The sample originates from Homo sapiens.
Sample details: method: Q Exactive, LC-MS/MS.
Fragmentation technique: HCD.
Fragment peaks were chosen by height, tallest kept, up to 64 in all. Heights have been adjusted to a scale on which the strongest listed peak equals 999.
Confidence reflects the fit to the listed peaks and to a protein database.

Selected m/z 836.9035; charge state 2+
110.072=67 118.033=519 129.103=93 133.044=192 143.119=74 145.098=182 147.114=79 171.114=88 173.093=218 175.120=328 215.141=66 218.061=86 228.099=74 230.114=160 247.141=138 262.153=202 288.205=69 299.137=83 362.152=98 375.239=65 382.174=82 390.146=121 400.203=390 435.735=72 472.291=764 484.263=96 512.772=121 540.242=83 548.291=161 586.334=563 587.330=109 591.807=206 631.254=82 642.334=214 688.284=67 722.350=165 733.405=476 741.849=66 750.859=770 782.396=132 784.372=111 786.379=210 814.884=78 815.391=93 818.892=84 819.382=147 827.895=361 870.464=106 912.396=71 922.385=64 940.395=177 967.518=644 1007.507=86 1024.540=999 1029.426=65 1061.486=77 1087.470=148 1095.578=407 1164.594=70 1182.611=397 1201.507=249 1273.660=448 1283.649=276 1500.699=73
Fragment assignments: 175.120 y1; 262.153 y2; 375.239 y3; 472.291 y4; 586.334 y5; 733.405 y6; 870.464 y7; 967.518 y8; 484.263 y8^2; 1024.540 y9; 512.772 y9^2; 1095.578 y10; 548.291 y10^2; 1182.611 y11; 591.807 y11^2; 1283.649 y12; 642.334 y12^2; 722.350 y13^2; 1500.699 y14; 750.859 y14^2; 786.379 y15^2; 173.093 b2; 230.114 b3; 390.146 b4; 940.395 b10; 1087.470 b11; 1201.507 b12; 1007.507 y9-NH3; 1164.594 y11-H2O; 741.849 y14-H2O^2; 631.254 b7-H2O; 922.385 b10-H2O; 145.098 a2; 362.152 a4; 827.895 prec-H2O^2; 218.061 int GC[Carbamidomethyl]; 110.072 imm H; 133.044 imm C(cam)
Assignment: TAGC[Carbamidomethyl]TSAGPHFNPLSR (secure)
Mods: carbamidomethylation on C4; Elemental formula: C70H109N23O23S; Precursor mass error: +8.2 ppm; Share of listed intensity explained: 74%; Cleavages seen: 15 of 15; Source protein: Superoxide dismutase [Cu-Zn] (SOD1, P00441); Protein positions: 55-70; Taxon: Homo sapiens; Neutral mass: 1671.792 Da; Order not shown by the fragments: none